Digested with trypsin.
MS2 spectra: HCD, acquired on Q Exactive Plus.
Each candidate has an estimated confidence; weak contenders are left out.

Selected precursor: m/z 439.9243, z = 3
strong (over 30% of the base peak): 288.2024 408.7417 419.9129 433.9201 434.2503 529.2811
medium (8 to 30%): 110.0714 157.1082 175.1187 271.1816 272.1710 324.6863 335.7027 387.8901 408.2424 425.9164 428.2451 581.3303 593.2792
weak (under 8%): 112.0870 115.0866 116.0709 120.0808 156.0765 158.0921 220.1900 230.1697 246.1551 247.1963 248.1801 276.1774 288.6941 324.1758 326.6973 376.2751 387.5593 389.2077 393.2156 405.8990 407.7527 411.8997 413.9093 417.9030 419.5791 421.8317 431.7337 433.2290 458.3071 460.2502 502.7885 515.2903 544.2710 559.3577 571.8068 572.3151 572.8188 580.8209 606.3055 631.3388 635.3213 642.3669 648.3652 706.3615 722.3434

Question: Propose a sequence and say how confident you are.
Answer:
1) (+229.16)-FRDEIRPR, 99%

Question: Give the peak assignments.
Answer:
- Imm-R-NH3, 112.0870
- Imm-F, 120.0808
- y(1)-H2O, 157.1082
- y(1)-NH3, 158.0921
- y(1), 175.1187
- whole tag, 230.1697
- y(4)^2, 271.1816
- y(2), 272.1710
- b(3)^2, 324.6863
- y(5)-H2O^2, 326.6973
- y(5)^2, 335.7027
- b(4)^2, 389.2077
- y(6)^2, 393.2156
- parent-H2O^3, 433.9201
- parent-NH3^3, 434.2503
- b(6)-NH3^2, 515.2903
- b(3)-NH3, 631.3388
- b(3), 648.3652

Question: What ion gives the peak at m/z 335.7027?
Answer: The peak at m/z 335.7027 is the ion y(5)^2, which here means the last 5 residues (EIRPR), charge 2+.